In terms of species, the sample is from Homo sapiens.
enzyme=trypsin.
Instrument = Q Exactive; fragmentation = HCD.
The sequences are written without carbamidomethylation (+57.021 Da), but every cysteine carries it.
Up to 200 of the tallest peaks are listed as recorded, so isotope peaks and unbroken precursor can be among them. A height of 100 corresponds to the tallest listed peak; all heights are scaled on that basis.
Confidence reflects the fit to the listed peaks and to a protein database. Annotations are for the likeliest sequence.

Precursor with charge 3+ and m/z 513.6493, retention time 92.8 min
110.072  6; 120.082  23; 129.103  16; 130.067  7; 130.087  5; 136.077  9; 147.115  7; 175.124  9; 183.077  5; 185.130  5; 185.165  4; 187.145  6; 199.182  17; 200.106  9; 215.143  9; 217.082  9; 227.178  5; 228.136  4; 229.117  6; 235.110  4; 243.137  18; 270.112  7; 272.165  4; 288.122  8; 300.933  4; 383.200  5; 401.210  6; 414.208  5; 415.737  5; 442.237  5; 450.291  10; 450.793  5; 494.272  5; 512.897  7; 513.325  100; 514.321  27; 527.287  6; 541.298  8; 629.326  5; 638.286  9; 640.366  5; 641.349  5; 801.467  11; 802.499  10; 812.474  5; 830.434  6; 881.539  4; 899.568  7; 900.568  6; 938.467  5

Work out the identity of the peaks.
  147.115 y1 +K
  187.145 y3 2+ +II
  802.499 y8
  899.568 y9 +P
  450.291 y9 2+
  200.106 b2 +AQ
  442.237 b4 +IE
  541.298 b5 +V
  640.366 b6 +V
  129.103 y1-H2O
  130.087 y1-NH3
  881.539 y9-H2O
  183.077 b2-NH3
  272.165 internal SAL
  527.287 internal PSASAL
  450.793 y9 2+ isotope
  900.568 y9 isotope

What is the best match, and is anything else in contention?
AQIEVVPSASALIIK
Estimated probability: 0.99

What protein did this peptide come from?
Large ribosomal subunit protein uL11 (RPL12, P30050), residues 69 to 83.

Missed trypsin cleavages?
It has none.